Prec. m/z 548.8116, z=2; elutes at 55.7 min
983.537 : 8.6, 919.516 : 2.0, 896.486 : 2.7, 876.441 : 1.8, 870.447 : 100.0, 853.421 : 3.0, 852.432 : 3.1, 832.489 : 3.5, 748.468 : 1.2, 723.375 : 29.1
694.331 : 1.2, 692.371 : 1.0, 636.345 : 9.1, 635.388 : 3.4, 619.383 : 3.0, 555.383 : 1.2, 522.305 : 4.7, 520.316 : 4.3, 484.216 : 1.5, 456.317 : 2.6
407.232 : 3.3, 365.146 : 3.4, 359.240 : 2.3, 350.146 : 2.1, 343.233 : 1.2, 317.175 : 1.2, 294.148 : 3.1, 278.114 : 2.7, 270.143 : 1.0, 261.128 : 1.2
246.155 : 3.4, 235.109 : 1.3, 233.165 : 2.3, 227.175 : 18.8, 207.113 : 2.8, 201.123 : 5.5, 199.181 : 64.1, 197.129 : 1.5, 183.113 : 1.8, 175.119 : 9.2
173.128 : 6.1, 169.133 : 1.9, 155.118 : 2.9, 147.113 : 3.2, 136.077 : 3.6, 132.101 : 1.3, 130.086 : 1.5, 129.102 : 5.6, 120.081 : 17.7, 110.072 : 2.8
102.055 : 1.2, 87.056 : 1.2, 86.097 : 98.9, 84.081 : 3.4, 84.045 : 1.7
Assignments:
175.119,y1
246.155,y2
359.240,y3
522.305,y4
636.345,y5
723.375,y6
870.447,y7
983.537,y8
227.175,b2
852.432,y7-H2O
853.421,y7-NH3
199.181,a2
207.113,int(FS-CO)
235.109,int(FS)
278.114,int(NY)
365.146,int(SNY)
86.097,immonium L/I
87.056,immonium N
120.081,immonium F
136.077,immonium Y
Top hit: IIFSNYLAR
Probability: 0.99
Other possibilities: none
Mods: none
Chemical formula: C52H81N13O13
Monoisotopic mass: 1095.6077 Da
Bonds covered: 8 of 8
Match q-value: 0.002
Protein's organism: Sordaria macrospora
Measured neutral mass: 1095.609 Da
Residues the ladder does not order: none

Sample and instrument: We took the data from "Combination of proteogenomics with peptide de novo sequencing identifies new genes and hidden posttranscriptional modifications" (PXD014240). Material from Sordaria macrospora was analysed. The sample: strain: R19027 (wild type); genotype: wild type; genome: PRJNA391581; material: mycelium; time: 7 days; medium: BMM liquid medium; method: trypsin digestion, pH 8. Enzyme: trypsin.